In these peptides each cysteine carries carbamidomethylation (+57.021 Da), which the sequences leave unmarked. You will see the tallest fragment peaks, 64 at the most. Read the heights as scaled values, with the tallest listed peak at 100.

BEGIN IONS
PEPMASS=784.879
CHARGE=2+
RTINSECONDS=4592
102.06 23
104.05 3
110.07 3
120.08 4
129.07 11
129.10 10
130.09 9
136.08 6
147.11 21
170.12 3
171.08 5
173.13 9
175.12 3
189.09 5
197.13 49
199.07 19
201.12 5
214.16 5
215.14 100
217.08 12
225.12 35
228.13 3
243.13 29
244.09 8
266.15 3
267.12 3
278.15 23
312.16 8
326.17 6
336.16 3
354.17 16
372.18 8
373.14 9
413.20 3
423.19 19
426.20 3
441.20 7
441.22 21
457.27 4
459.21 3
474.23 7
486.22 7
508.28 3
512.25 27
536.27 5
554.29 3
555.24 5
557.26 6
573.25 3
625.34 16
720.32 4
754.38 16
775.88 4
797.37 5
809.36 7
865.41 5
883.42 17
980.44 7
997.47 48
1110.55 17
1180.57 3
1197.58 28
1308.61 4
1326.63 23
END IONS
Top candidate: Q(+0.98)IESLNEELAYMK, high
Chemical formula: C68H109N15O25S; Theoretical neutral mass: 1567.7440 Da; Intensity explained: 77%; Cleavages seen: 11 of 12; Observed mass: 1567.743 Da
Assigned peaks:
- 102.06: a1
- 104.05: imm. M
- 129.10: y1-18
- 130.09: y1-17
- 136.08: imm. Y
- 147.11: y1
- 173.13: int. SL-28
- 189.09: int. ES-28
- 199.07: int. ES-18
- 201.12: int. SL
- 215.14: a2
- 217.08: int. ES
- 225.12: b2-18
- 228.13: int. LN
- 243.13: b2
- 244.09: int. NE
- 278.15: y2
- 354.17: b3-18
- 372.18: b3
- 373.14: int. NEE
- 441.20: b4-18
- 441.22: y3
- 459.21: b4
- 486.22: int. LNEE
- 512.25: y4
- 554.29: b5-18
- 625.34: y5
- 754.38: y6
- 797.37: b7-18
- 865.41: y7-18
- 883.42: y7
- 980.44: y8-17
- 997.47: y8
- 1110.55: y9
- 1180.57: y10-17
- 1197.58: y10
- 1308.61: y11-18
- 1326.63: y11

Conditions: Species: Homo sapiens. Experimental condition: material: saliva; clinical group: healthy; fraction: 3. MS/MS fragmentation: HCD.